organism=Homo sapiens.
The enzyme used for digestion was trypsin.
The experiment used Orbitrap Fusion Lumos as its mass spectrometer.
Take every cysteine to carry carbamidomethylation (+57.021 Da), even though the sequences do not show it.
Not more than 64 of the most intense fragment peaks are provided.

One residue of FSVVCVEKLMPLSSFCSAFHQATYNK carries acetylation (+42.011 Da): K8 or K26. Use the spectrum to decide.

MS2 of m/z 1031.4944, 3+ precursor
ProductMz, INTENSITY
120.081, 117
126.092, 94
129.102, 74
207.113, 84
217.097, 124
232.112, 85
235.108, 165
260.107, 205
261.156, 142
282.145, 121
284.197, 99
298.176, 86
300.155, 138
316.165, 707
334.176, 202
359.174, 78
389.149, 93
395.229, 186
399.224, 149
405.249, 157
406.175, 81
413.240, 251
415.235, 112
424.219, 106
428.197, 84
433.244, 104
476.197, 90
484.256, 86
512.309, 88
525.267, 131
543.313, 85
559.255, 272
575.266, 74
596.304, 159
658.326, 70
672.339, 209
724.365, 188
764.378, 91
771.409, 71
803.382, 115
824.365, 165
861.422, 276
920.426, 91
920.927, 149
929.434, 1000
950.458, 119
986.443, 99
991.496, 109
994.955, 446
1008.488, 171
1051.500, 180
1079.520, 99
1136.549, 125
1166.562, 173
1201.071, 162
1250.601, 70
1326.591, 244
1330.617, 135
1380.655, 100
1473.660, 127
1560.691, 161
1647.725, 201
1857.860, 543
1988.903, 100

The modification is located at K8, i.e. FSVVCVEK[Acetyl]LMPLSSFCSAFHQATYNK. y16^2+ at 929.434, y17^2+ at 994.955 and y16 at 1857.860 can be matched with the modification on K8, but not with it on K26.

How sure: good
Fragment ions:
* 261.16 = y2
* 424.22 = y3
* 525.27 = y4
* 596.30 = y5
* 724.37 = y6
* 861.42 = y7
* 1008.49 = y8
* 1079.52 = y9
* 1166.56 = y10
* 1326.59 = y11
* 1473.66 = y12
* 1560.69 = y13
* 1647.73 = y14
* 824.37 = y14^2+
* 1857.86 = y16
* 929.43 = y16^2+
* 1988.90 = y17
* 994.96 = y17^2+
* 1051.50 = y18^2+
* 1136.55 = y19^2+
* 1201.07 = y20^2+
* 1250.60 = y21^2+
* 1330.62 = y22^2+
* 235.11 = b2
* 334.18 = b3
* 433.24 = b4
* 991.50 = b8
* 129.10 = y1-H2O
* 920.43 = y16-H2O^2+
* 920.93 = y16-NH3^2+
* 986.44 = y17-NH3^2+
* 217.10 = b2-H2O
* 316.17 = b3-H2O
* 415.24 = b4-H2O
* 575.27 = b5-H2O
* 803.38 = b7-H2O
* 658.33 = b11-NH3^2+
* 207.11 = a2
* 405.25 = a4
* 232.11 = int VC-CO
* 260.11 = int VC
* 282.15 = int EK[Acetyl]-H2O
* 284.20 = int K[Acetyl]L
* 298.18 = int PLS
* 300.16 = int EK[Acetyl]
* 359.17 = int VVC
* 389.15 = int CVE
* 395.23 = int EK[Acetyl]L-H2O
* 399.22 = int VEK[Acetyl]
* 413.24 = int EK[Acetyl]L
* 512.31 = int VEK[Acetyl]L
* 559.26 = int CVEK[Acetyl]
* 120.08 = F immonium
* 126.09 = K(ac)-NH3 immonium